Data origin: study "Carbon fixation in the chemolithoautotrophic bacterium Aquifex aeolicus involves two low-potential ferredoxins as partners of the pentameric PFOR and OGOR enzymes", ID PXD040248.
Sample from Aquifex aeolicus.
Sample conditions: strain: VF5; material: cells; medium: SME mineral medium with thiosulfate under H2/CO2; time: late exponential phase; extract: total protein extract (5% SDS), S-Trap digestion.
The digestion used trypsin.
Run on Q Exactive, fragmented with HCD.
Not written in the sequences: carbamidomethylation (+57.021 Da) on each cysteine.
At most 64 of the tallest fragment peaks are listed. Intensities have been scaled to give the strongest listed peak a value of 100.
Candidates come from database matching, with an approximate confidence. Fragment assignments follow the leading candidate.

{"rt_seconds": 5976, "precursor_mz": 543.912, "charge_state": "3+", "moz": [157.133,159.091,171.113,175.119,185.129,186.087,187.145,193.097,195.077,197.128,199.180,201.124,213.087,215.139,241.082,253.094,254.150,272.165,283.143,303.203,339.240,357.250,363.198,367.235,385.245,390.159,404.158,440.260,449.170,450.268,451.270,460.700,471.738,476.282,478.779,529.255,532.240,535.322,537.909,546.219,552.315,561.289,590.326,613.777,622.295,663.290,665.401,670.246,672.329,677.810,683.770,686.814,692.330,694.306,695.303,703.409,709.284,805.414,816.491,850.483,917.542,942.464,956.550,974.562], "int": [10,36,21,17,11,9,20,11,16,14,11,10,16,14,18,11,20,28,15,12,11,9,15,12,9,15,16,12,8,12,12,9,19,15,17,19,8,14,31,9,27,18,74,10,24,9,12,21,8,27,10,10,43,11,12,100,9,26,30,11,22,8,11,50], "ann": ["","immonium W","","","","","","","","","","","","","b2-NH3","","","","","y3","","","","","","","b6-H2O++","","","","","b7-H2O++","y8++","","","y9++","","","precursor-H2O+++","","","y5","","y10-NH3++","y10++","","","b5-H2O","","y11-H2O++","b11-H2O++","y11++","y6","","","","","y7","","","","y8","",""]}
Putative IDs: {"QEEWDHLMEEGVK": "99%"}
Chemical formula: C70H104N18O25S
Monoisotopic mass: 1628.7141 Da
Intensity explained: 30%
Bond coverage: 8 of 12
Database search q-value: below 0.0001
Source protein: Glutamate synthase small subunit gltD (gltD, O67845)
Residues whose order the peaks leave open: Q1-E2, G11-K13
Probable second peptide in the scan: IGTLLNLTSR/2 at m/z 544.33, with b2 171.113, y1 175.119, y3 363.198, b4 385.245, y4 476.282, y5 590.326, y6 703.409, y7 816.491, y8 917.542, y9 974.562